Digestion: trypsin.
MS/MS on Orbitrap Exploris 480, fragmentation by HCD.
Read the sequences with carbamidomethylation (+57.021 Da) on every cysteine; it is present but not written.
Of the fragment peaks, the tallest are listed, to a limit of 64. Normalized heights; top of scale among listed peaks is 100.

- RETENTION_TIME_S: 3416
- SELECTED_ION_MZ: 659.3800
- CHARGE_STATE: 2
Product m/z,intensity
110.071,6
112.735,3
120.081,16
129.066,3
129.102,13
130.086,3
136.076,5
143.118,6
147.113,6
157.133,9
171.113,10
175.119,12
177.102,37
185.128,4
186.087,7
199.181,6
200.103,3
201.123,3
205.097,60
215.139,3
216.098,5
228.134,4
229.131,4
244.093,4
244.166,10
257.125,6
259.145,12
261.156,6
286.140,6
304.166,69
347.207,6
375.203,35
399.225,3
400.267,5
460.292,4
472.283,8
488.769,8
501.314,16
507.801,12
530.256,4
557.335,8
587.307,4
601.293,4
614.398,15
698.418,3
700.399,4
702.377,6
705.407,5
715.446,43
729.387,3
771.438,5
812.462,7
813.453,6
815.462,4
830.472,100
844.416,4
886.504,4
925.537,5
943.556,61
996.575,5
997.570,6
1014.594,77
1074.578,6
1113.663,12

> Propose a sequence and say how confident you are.
GFVAIDTLTRPK (prob. 99%)

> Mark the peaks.
830.472 [y7], 1014.594 [y9], 304.166 [b3], 943.556 [y8], 205.097 [b2], 715.446 [y6], 177.102 [a2], 375.203 [b4], 120.081 [immonium F], 501.314 [y4], 614.398 [y5], 129.102 [y1-H2O], 1113.663 [y10], 507.801 [y9 2+], 244.166 [y2], 171.113 [internal-VA], 157.133 [internal-AI-CO], 472.283 [y8 2+], 557.335 [y10 2+], 812.462 [y7-H2O], 813.453 [y7-NH3], 997.570 [y9-NH3], 143.118 [internal-VA-CO], 347.207 [a4], 147.113 [y1], 996.575 [y9-H2O], 400.267 [y3], 185.128 [internal-AI], 399.225 [internal-VAID], 698.418 [y6-NH3], 215.139 [internal-TL], 130.086 [y1-NH3]

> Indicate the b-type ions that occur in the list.
b2, b3 and b4.

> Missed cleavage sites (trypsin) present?
Zero.